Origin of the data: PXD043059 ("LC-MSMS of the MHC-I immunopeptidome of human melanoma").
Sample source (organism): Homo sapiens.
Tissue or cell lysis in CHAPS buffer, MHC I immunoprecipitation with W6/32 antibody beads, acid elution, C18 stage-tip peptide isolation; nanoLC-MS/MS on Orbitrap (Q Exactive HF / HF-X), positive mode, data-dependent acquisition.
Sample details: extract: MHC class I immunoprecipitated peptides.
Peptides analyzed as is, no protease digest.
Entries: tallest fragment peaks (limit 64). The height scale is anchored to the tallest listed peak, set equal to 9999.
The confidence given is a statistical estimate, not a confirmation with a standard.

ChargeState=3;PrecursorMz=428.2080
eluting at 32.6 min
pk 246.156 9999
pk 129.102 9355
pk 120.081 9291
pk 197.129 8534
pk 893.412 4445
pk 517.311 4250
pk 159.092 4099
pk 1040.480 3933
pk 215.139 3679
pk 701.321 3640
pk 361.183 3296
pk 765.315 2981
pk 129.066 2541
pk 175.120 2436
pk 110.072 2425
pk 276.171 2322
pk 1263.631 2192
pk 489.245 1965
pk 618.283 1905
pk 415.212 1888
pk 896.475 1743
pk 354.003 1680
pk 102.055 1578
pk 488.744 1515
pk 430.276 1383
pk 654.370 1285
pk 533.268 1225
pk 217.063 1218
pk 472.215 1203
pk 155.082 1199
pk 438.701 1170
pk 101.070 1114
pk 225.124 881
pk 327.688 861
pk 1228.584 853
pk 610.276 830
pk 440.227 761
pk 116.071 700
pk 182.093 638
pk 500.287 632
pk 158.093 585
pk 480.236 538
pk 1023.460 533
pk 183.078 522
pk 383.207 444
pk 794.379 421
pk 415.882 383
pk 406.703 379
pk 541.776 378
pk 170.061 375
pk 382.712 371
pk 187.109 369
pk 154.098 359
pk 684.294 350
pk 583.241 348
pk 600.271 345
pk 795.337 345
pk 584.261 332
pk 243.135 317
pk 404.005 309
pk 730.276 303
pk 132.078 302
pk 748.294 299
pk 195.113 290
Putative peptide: EIFKM[Oxidation]EQDAR
Estimated probability: 0.99
Chemical formula: C54H87N15O19S
Precursor error: -0.1 ppm
Intensity explained: 50%
Backbone bonds with an ion: 8 of 9
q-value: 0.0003
Species: Homo sapiens
Precursor neutral mass: 1281.602 Da
Interpreted peaks: 246.156 (y(2)) | 120.081 (imm. F) | 893.412 (y(7)) | 1040.480 (y(8)) | 215.139 (a(2)) | 701.321 (y(6)-CH4SO) | 361.183 (y(3)) | 765.315 (y(6)) | 175.120 (y(1)) | 276.171 (int(FK)) | 489.245 (y(4)) | 618.283 (y(5)) | 102.055 (a(1)) | 472.215 (y(4)-NH3) | 438.701 (y(7)-NH3^2+) | 101.070 (imm. Q) | 225.124 (b(2)-H2O) | 500.287 (b(4)-H2O) | 158.093 (y(1)-NH3) | 1023.460 (y(8)-NH3) | 794.379 (b(6)) | 600.271 (y(5)-H2O) | 243.135 (b(2)) | 748.294 (y(6)-NH3)
Likely also present: QAWNQHSGVVR (3+), giving 430.276 (y(4)) | 517.311 (y(5)) | 654.370 (y(6)) | 896.475 (y(8))